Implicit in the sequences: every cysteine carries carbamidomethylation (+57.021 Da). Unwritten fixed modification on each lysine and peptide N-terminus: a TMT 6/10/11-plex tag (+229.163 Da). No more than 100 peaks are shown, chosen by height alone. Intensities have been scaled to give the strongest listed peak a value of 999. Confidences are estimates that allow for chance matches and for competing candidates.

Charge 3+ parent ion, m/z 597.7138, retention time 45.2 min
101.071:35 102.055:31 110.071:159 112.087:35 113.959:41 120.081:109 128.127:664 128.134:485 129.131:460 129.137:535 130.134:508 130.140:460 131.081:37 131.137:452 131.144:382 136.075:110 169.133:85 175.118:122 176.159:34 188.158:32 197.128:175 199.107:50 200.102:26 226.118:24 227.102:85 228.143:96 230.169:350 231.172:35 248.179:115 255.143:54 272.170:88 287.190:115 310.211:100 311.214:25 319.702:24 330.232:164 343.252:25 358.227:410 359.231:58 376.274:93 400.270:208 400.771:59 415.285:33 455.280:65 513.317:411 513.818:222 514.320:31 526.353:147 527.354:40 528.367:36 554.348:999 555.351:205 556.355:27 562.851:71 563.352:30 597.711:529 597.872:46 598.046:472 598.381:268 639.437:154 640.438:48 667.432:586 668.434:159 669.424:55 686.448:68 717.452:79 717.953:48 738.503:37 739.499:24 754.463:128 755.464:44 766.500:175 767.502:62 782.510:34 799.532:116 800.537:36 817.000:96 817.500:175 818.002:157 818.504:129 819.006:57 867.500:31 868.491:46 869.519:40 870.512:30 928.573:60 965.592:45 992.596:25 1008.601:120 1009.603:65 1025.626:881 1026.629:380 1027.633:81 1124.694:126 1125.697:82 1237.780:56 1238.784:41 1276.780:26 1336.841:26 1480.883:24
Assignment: GAPVIVPELGKPR [0.99]
Modified residues: only the fixed ones
Formula: C77[13C]8H145N19[15N]2O20
Calculated mass: 1790.1184 Da
Mass error: +0.7 ppm
Bonds covered: 11 of 12
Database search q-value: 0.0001
From protein: Nuclear receptor corepressor 2 (NCOR2, Q9Y618)
Observed mass: 1790.120 Da
Order taken from the database: G10-K11
Annotated peaks:
- 102.055: immonium E
- 112.087: immonium R-NH3
- 128.127: tag reporter
- 128.134: tag reporter
- 129.131: tag reporter
- 129.137: tag reporter
- 130.134: tag reporter
- 130.140: tag reporter
- 131.137: tag reporter
- 131.144: tag reporter
- 169.133: internal PV-CO
- 175.118: y1
- 197.128: internal PV
- 199.107: internal PE-CO
- 227.102: internal PE
- 230.169: tag ion
- 231.172: tag ion iso1
- 255.143: y2-NH3
- 272.170: y2
- 287.190: b1
- 310.211: internal PVI
- 311.214: internal PVI iso1
- 330.232: a2
- 358.227: b2
- 359.231: b2 iso1
- 400.270: y5 2+
- 400.771: y5 2+ iso1
- 415.285: internal GK
- 455.280: b3
- 513.317: y7 2+
- 513.818: y7 2+ iso1
- 514.320: y7 2+ iso2
- 526.353: a4
- 527.354: a4 iso1
- 528.367: internal LGK
- 554.348: b4
- 555.351: b4 iso1
- 556.355: b4 iso2
- 562.851: y8 2+
- 563.352: y8 2+ iso1
- 597.711: precursor 3+
- 598.046: precursor 3+ iso1
- 598.381: precursor 3+ iso2
- 639.437: a5
- 640.438: a5 iso1
- 667.432: b5
- 668.434: y4-H2O
- 669.424: y4-NH3
- 686.448: y4
- 717.452: y11 2+
- 717.953: y11 2+ iso1
- 738.503: a6
- 754.463: internal PELGK
- 755.464: internal PELGK iso1
- 766.500: b6
- 767.502: b6 iso1
- 782.510: y5-NH3
- 799.532: y5
- 800.537: y5 iso1
- 928.573: y6
- 992.596: b8
- 1008.601: y7-NH3
- 1009.603: y7-NH3 iso1
- 1025.626: y7
- 1026.629: y7 iso1
- 1027.633: y7 iso2
- 1124.694: y8
- 1125.697: y8 iso1
- 1237.780: y9
- 1238.784: y9 iso1
- 1336.841: y10

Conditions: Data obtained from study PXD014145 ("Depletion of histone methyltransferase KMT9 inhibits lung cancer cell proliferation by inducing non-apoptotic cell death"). Derived from Homo sapiens. Conditions of this sample: strain: A549; material: cells; time: 3 days after transfection; medium: DMEM with 10% fetal calf serum; mixed conditions: siControl and siKMT9alpha knock-down, 4 replicates each. Protein cleavage by trypsin. The peptide ions were fragmented by HCD; the mass spectrometer was Q Exactive.